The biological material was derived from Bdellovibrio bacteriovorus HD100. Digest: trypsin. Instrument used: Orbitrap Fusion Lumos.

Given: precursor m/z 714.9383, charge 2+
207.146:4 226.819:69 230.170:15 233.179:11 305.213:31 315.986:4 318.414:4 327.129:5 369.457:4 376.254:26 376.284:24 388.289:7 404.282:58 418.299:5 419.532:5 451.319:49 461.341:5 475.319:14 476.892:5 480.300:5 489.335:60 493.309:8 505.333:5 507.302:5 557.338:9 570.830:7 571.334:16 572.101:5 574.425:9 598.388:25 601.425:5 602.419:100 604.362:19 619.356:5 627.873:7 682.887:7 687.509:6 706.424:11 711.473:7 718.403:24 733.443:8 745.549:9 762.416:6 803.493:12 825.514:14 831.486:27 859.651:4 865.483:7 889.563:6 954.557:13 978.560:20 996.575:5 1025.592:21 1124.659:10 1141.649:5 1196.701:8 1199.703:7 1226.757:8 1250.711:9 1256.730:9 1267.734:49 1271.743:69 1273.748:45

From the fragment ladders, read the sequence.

The neutral mass is 1427.862 Da for the 2+ precursor at m/z 714.9383.

Here is the y series, read from the C-terminus and starting from water plus a proton (19.018):
y1 451.319: +432.301 = K(+304.21)
y2 598.388: +147.069 = F
y3 711.473: +113.085 = L/I
y4 825.514: +114.041 = N
y5 954.557: +129.043 = E
y6 1025.592: +71.035 = A
Subtracting the last y ion from MH+: 403.28 = V with the terminal +304.21

b ions, from the N-terminus, starting at a proton (1.007):
b1 404.282: +403.275 = V with the terminal +304.21
b2 475.319: +71.037 = A
b3 604.362: +129.043 = E
b4 718.403: +114.041 = N
b5 831.486: +113.083 = L/I
b6 978.560: +147.074 = F
Final b -> MH+ less water: 432.30 = K(+304.21)

The spectrum matches (+304.21)-VAENLFK(+304.21), whose calculated mass is 1427.863 Da. The ladders do not distinguish L from I.

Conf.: 0.99
Interpreted peaks:
451.319,y1
598.388,y2
711.473,y3
825.514,y4
954.557,y5
1025.592,y6
404.282,b1
475.319,b2
604.362,b3
718.403,b4
831.486,b5
978.560,b6
376.284,a1
803.493,a5
706.424,prec-NH3(2+)
305.213,cleaved tag